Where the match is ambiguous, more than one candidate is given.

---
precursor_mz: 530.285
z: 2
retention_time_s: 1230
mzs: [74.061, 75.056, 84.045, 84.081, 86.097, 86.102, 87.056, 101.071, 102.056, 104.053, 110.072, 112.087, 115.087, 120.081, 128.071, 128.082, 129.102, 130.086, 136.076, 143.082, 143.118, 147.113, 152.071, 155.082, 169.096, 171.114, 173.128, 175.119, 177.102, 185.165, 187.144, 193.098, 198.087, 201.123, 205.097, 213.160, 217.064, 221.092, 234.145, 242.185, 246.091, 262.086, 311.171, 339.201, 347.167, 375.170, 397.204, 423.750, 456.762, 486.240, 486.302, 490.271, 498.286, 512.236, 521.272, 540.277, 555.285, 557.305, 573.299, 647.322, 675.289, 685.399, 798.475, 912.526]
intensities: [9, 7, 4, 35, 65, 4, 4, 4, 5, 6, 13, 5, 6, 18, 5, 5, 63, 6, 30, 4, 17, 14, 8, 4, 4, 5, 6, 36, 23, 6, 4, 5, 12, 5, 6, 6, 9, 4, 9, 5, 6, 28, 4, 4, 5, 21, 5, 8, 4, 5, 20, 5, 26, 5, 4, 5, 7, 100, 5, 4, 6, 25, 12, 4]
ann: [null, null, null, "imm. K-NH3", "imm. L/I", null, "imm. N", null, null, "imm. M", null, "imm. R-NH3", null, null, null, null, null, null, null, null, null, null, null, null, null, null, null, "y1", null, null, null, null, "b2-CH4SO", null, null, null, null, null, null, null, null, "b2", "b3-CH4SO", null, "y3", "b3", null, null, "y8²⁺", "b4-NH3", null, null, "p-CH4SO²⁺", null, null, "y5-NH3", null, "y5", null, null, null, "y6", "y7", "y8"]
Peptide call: M[+15.9949]NLKPLGDR
Est. probability: 99%
Formula: C44H78N14O14S
Calculated monoisotopic mass: 1058.5543 Da
Explained intensity: 50%
Taxon: Anaerostipes caccae
Order not fixed by the main ion series: P5-L6, G7-D8

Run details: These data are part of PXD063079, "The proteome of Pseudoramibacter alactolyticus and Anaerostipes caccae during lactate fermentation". Species listed for the study: Anaerostipes caccae and Pseudoramibacter alactolyticus. Proteolysis was carried out with trypsin. Which instrument and fragmentation? Q Exactive and HCD.